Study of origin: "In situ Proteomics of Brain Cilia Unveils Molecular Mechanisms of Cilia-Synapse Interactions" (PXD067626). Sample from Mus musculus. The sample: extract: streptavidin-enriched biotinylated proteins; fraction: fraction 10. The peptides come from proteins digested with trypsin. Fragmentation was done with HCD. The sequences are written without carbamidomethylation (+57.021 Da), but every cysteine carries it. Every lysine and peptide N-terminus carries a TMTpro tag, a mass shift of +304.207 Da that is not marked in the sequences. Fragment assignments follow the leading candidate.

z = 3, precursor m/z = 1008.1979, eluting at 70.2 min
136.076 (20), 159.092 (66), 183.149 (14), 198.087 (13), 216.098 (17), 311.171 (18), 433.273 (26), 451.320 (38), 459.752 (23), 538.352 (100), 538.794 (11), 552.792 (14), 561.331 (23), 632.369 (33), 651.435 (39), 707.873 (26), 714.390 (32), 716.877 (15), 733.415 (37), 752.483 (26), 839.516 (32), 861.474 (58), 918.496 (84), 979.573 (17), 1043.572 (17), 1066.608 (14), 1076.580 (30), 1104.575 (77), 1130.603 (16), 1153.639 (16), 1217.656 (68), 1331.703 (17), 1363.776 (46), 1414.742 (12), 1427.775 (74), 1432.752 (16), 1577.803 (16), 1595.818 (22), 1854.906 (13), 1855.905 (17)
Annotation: 451.320 -> y1 +K, 538.352 -> y2 +S, 651.435 -> y3 +I, 752.483 -> y4 +T, 839.516 -> y5 +S, 1043.572 -> y7 +GM[Oxidation], 1130.603 -> y8 +S, 1427.775 -> y11 +PLS, 714.390 -> y11 2+, 433.273 -> b1 +Q, 561.331 -> b2 +Q, 632.369 -> b3 +A, 733.415 -> b4 +T, 861.474 -> b5 +Q, 918.496 -> b6 +G, 1104.575 -> b7 +W, 1217.656 -> b8 +I, 1331.703 -> b9 +N, 1432.752 -> b10 +T, 1595.818 -> b11 +Y, 979.573 -> y7-CH4SO, 1066.608 -> y8-CH4SO, 1153.639 -> y9-CH4SO, 1363.776 -> y11-CH4SO, 1414.742 -> b10-H2O, 1577.803 -> b11-H2O, 1076.580 -> a7, 198.087 -> NT-H2O internal, 216.098 -> NT internal, 136.076 -> imm(Y), 159.092 -> imm(W)
Putative peptide: QQATQGWINTYPLSSGM[Oxidation]STISK [near certain]
Modified residues: oxidation on M17
Calculated mass: 3021.5727 Da
Precursor mass error: -0.3 ppm
Explained intensity: 88%
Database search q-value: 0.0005
Taxon: Mus musculus